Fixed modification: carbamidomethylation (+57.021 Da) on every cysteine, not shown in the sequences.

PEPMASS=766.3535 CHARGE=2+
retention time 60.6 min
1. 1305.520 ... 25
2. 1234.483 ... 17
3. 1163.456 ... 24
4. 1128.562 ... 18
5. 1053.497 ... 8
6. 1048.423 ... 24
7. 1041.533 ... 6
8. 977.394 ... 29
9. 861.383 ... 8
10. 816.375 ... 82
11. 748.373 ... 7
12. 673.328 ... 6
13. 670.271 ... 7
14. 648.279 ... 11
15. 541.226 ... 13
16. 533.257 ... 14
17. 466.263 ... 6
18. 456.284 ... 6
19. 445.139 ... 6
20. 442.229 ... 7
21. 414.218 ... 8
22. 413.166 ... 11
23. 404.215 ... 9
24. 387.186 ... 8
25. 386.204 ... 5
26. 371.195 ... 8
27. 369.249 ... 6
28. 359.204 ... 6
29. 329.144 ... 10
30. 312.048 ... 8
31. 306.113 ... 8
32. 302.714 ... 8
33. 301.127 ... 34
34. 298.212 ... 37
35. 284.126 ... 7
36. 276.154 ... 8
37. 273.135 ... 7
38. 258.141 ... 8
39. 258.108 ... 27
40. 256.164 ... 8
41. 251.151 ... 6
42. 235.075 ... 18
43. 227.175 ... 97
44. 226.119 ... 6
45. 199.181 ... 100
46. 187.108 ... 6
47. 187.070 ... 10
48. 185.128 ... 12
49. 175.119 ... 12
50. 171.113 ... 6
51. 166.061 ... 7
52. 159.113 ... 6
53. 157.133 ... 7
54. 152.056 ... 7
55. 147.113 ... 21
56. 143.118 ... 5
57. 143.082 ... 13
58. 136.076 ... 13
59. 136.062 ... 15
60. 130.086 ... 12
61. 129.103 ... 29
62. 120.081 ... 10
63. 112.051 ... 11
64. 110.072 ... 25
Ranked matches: no confident match

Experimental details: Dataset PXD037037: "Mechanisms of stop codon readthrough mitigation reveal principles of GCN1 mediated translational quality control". Species in the dataset: Caenorhabditis elegans and Homo sapiens. Protein cleavage by trypsin. The measurements used Q Exactive HF as the mass spectrometer and HCD for fragmentation.